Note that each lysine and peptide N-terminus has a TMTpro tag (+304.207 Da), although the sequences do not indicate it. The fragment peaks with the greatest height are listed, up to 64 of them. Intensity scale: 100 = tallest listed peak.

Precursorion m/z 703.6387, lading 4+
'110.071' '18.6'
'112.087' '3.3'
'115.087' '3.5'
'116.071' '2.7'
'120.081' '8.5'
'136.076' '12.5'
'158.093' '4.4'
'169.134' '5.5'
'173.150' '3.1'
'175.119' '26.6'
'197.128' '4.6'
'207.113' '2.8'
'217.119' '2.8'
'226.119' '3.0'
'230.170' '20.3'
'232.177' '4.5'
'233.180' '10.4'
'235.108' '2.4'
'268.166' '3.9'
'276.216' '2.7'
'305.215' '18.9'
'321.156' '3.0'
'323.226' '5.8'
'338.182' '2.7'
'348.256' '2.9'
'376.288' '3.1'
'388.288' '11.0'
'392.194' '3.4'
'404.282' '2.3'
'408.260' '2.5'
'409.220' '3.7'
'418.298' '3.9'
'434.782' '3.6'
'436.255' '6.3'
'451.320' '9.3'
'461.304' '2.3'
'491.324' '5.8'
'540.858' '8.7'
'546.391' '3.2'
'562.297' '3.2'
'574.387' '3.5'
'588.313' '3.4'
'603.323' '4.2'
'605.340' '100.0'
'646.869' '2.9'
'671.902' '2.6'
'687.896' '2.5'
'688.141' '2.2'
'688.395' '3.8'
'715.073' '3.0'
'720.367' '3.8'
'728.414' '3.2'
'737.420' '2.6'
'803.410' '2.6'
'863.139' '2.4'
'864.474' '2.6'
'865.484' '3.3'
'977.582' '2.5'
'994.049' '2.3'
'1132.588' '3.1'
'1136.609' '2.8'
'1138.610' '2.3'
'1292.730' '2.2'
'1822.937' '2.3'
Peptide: MKLVMEDGKM[+15.9949]DPVAYR [fairly confident]; or MKLVM[+15.9949]EDGKMDPVAYR [doubtful]
Modified residues: oxidation on M10; Calculated mass: 2810.5315 Da; Error: -2.0 ppm; Bonds covered: 10 of 15; Protein: Glutamine--tRNA ligase (QARS1, P47897); Location: 404-419; Protein's organism: Homo sapiens; Precursor neutral mass: 2810.526 Da
Ions assigned under the best match:
m/z 112.087: imm R-NH3
m/z 136.076: imm Y
m/z 158.093: y1-NH3
m/z 169.134: internal PV-CO
m/z 175.119: y1
m/z 197.128: internal PV
m/z 207.113: internal AY-CO
m/z 235.108: internal AY
m/z 268.166: internal PVA
m/z 305.215: cleaved tag
m/z 321.156: y2-NH3
m/z 338.182: y2
m/z 392.194: y3-NH3
m/z 408.260: a1
m/z 409.220: y3
m/z 434.782: b2++
m/z 436.255: b1
m/z 491.324: b3++
m/z 540.858: b4++
m/z 546.391: internal KL
m/z 588.313: y5-NH3
m/z 605.340: y5
m/z 720.367: y6
m/z 728.414: b7++
m/z 803.410: y7-CH4SO
m/z 1292.730: y9-CH4SO

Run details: The sample was sourced from Homo sapiens. The sample: strain: LNCaP; material: nuclear lysate. Digestion protease: trypsin. Spectra from Orbitrap Exploris 480, fragmentation method HCD.